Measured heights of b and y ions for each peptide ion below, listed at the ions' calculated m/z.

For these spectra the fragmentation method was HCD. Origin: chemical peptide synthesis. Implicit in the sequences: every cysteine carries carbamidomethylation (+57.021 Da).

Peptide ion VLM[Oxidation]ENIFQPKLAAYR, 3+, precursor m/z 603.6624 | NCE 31
- 175.1190	110 "y1"
- 213.1598	410 "b2"
- 338.1823	50 "y2"
- 360.1952	110 "b3"
- 409.2194	100 "y3"
- 409.7478	270 "y7²⁺"
- 473.7771	50 "y8²⁺"
- 480.2565	220 "y4"
- 489.2378	20 "b4"
- 547.3113	300 "y9²⁺"
- 593.3406	260 "y5"
- 603.8533	290 "y10²⁺"
- 660.8748	450 "y11²⁺"
- 721.4355	70 "y6"
- 725.3961	819 "y12²⁺"
- 798.9138	889 "y13²⁺"
- 818.4883	999 "y7"
- 855.4558	110 "y14²⁺"
- 946.5469	230 "y8"
- 1093.6152	320 "y9"
- 1206.6993	40 "y10"
- 1320.7423	30 "y11"
- 1449.7849	10 "y12"

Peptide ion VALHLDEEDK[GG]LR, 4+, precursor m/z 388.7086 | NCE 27
- 171.1128	210 "b2"
- 175.1190	460 "y1"
- 211.1315	20 "b4²⁺"
- 265.6741	50 "y3²⁺"
- 284.1969	10 "b3"
- 288.2030	999 "y2"
- 323.1876	120 "y4²⁺"
- 325.1870	20 "b6²⁺"
- 387.7089	10 "y5²⁺"
- 389.7083	30 "b7²⁺"
- 421.2558	60 "b4"
- 452.2302	20 "y6²⁺"
- 454.2296	90 "b8²⁺"
- 459.9052	290 "b11³⁺"
- 461.2405	60 "y10³⁺"
- 484.9196	110 "y11³⁺"
- 511.7431	20 "b9²⁺"
- 530.3409	200 "y3"
- 534.3398	20 "b5"
- 566.2856	40 "y8²⁺"
- 634.8151	180 "y9²⁺"
- 645.3679	270 "y4"
- 649.3668	50 "b6"
- 689.3541	20 "b11²⁺"
- 774.4105	60 "y5"
- 778.4094	50 "b7"
- 903.4531	10 "y6"
- 907.4520	20 "b8"
- 1018.4800	50 "y7"
- 1131.5641	10 "y8"

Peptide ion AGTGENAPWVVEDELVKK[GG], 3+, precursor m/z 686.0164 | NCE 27
- 129.0659	50 "b2"
- 230.1135	110 "b3"
- 261.1557	300 "y1"
- 287.1350	30 "b4"
- 389.2507	709 "y2"
- 416.1776	60 "b5"
- 423.2400	30 "y6²⁺"
- 487.7613	80 "y7²⁺"
- 488.3191	529 "y3"
- 530.2205	80 "b6"
- 537.2955	200 "y8²⁺"
- 586.8297	30 "y9²⁺"
- 601.2576	220 "b7"
- 601.4032	420 "y4"
- 679.8694	10 "y10²⁺"
- 698.3104	80 "b8"
- 728.3958	539 "y11²⁺"
- 730.4457	300 "y5"
- 763.9143	160 "y12²⁺"
- 820.9358	80 "y13²⁺"
- 845.4727	879 "y6"
- 884.3897	480 "b9"
- 913.9678	140 "y15²⁺"
- 964.4916	40 "y16²⁺"
- 974.5153	999 "y7"
- 983.4581	549 "b10"
- 1073.5837	629 "y8"
- 1082.5265	120 "b11"
- 1172.6521	130 "y9"
- 1211.5691	30 "b12"
- 1326.5961	20 "b13"
- 1358.7314	30 "y10"
- 1455.7842	80 "y11"

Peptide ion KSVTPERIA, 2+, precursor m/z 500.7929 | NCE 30
- 203.1390	10 "y2"
- 216.1343	120 "b2"
- 293.1714	40 "y5²⁺"
- 315.2027	100 "b3"
- 343.6952	20 "y6²⁺"
- 359.2401	60 "y3"
- 399.7271	60 "b7²⁺"
- 416.2504	90 "b4"
- 456.2691	120 "b8²⁺"
- 488.2827	20 "y4"
- 585.3355	709 "y5"
- 642.3457	50 "b6"
- 686.3832	519 "y6"
- 785.4516	470 "y7"
- 872.4836	999 "y8"

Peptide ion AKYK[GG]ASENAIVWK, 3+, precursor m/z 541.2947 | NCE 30
- 147.1128	310 "y1"
- 200.1394	360 "b2"
- 273.1759	30 "y4²⁺"
- 303.1739	80 "b4²⁺"
- 308.6945	10 "y5²⁺"
- 333.1921	999 "y2"
- 338.6925	40 "b5²⁺"
- 363.2027	120 "b3"
- 365.7159	20 "y6²⁺"
- 382.2085	70 "b6²⁺"
- 430.2372	10 "y7²⁺"
- 432.2605	849 "y3"
- 446.7298	60 "b7²⁺"
- 473.7533	10 "y8²⁺"
- 503.7513	120 "b8²⁺"
- 509.2718	30 "y9²⁺"
- 539.2698	200 "b9²⁺"
- 545.3446	629 "y4"
- 595.8118	30 "b10²⁺"
- 605.3406	230 "b4"
- 616.3817	490 "y5"
- 630.3408	70 "y10²⁺"
- 645.3461	20 "b11²⁺"
- 676.3777	220 "b5"
- 711.8724	160 "y11²⁺"
- 730.4246	529 "y6"
- 763.4097	130 "b6"
- 775.9199	40 "y12²⁺"
- 859.4672	170 "y7"
- 892.4523	140 "b7"
- 946.4993	170 "y8"
- 1006.4952	40 "b8"
- 1017.5364	190 "y9"
- 1077.5323	110 "b9"
- 1289.6848	10 "b11"

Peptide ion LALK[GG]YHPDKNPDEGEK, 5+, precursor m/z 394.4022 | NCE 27
- 147.1128	290 "y1"
- 185.1284	460 "b2"
- 276.1554	30 "y2"
- 298.2125	20 "b3"
- 333.1768	290 "y3"
- 337.6532	500 "y6²⁺"
- 376.8438	739 "y10³⁺"
- 394.2206	150 "b9³⁺"
- 458.7222	170 "y8²⁺"
- 462.2195	549 "y4"
- 476.8845	230 "y12³⁺"
- 516.2357	140 "y9²⁺"
- 557.5972	380 "y13³⁺"
- 564.7620	999 "y10²⁺"
- 577.2464	200 "y5"
- 595.2918	110 "y14³⁺"
- 633.2914	220 "y11²⁺"
- 674.2991	749 "y6"
- 714.8231	260 "y12²⁺"
- 788.3421	170 "y7"
- 916.4371	70 "y8"
- 1031.4640	50 "y9"
- 1128.5167	160 "y10"

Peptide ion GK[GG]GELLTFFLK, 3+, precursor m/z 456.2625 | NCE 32
- 147.1128	300 "y1"
- 260.1969	310 "y2"
- 300.1666	170 "b2"
- 328.1943	40 "y5²⁺"
- 407.2653	330 "y3"
- 486.2307	170 "b4"
- 554.3337	390 "y4"
- 599.3148	619 "b5"
- 655.3813	999 "y5"
- 712.3988	80 "b6"
- 768.4655	240 "y6"
- 881.5495	70 "y7"
- 1067.6135	50 "y9"

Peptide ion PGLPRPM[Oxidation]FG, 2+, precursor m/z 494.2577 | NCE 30
- 155.0815	809 "b2"
- 223.1077	60 "y2"
- 268.1656	320 "b3"
- 360.6785	30 "y6²⁺"
- 365.2183	20 "b4"
- 383.2074	70 "b7²⁺"
- 417.2206	30 "y7²⁺"
- 456.7416	30 "b8²⁺"
- 467.1959	40 "y4"
- 521.3195	40 "b5"
- 623.2970	30 "y5"
- 720.3497	999 "y6"
- 765.4076	40 "b7"
- 833.4338	110 "y7"
- 890.4553	380 "y8"

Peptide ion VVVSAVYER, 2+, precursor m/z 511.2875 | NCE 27
- 175.1190	30 "y1"
- 199.1441	569 "b2"
- 298.2125	70 "b3"
- 304.1616	10 "y2"
- 385.2445	20 "b4"
- 412.2191	40 "y7²⁺"
- 456.2816	20 "b5"
- 467.2249	80 "y3"
- 566.2933	130 "y4"
- 637.3304	170 "y5"
- 724.3624	589 "y6"
- 823.4308	999 "y7"
- 922.4993	60 "y8"